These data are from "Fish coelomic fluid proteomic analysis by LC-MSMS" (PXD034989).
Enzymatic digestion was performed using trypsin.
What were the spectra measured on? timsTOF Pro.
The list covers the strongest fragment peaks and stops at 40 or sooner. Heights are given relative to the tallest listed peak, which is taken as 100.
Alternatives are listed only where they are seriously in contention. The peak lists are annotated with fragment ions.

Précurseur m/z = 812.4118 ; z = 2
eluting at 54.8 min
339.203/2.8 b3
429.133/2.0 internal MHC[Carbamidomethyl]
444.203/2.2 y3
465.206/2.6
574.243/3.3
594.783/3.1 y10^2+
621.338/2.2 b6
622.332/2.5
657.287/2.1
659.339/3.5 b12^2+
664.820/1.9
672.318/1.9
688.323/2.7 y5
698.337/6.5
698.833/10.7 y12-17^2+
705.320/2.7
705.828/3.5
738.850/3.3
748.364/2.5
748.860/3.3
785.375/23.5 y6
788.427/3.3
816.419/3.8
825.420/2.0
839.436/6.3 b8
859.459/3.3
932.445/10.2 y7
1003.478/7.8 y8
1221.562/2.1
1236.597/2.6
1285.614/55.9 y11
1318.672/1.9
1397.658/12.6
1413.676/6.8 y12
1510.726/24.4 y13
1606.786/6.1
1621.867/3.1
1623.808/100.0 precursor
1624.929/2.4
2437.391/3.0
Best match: LPQPGQAFPLMHC[Carbamidomethyl]K - near certain
PTMs: carbamidomethylation on C13; Molecular formula: C73H114N20O18S2; Mass error: +1.8 ppm; Backbone bonds with an ion: 10 of 13; Measured neutral mass: 1622.809 Da; Stretches of unproven order: G5-Q6, L10-M11, C13-K14